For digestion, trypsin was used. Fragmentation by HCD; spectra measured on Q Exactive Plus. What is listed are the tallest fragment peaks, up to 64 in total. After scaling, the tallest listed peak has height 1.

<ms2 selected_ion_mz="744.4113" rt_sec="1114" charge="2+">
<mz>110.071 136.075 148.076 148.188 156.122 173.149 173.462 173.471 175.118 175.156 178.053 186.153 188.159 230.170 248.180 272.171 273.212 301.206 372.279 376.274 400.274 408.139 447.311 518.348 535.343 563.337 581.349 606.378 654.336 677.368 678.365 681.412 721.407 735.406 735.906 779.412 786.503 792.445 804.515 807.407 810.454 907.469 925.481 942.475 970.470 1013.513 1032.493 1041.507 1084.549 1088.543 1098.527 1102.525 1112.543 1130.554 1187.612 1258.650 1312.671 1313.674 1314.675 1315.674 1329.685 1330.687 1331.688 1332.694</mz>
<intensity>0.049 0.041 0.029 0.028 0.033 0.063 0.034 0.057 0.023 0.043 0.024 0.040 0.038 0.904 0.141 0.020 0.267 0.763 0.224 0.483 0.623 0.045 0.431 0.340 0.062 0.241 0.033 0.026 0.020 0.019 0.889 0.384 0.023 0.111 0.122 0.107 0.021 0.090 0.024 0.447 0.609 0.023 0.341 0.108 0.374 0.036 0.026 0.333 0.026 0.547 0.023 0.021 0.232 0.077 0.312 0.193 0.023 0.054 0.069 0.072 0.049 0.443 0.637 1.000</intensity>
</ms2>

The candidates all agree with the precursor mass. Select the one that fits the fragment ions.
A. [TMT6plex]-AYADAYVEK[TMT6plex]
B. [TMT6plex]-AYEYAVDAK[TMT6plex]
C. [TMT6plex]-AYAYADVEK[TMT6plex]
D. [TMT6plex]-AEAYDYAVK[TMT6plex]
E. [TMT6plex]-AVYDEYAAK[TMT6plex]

Final answer: E, [TMT6plex]-AVYDEYAAK[TMT6plex]. For the b and y ions, the match counts are 4 for A, 6 for B, 4 for C, 4 for D and 16 for E.

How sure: 99%
Fragment assignments: 376.27 [y(1)+], 447.31 [y(2)+], 518.35 [y(3)+], 681.41 [y(4)+], 810.45 [y(5)+], 925.48 [y(6)+], 1088.54 [y(7)+], 1187.61 [y(8)+], 301.21 [b(1)+], 400.27 [b(2)+], 563.34 [b(3)+], 678.37 [b(4)+], 807.41 [b(5)+], 970.47 [b(6)+], 1041.51 [b(7)+], 1112.54 [b(8)+], 792.45 [y(5)-H2O+], 907.47 [y(6)-H2O+], 273.21 [a(1)+], 372.28 [a(2)+], 535.34 [a(3)+], 779.41 [a(5)+], 942.48 [a(6)+], 1013.51 [a(7)+], 1084.55 [a(8)+], 735.41 [precursor-H2O++], 408.14 [internal YDE], 136.08 [immonium Y], 230.17 [cleaved tag], 735.91 [precursor-H2O++ isotope]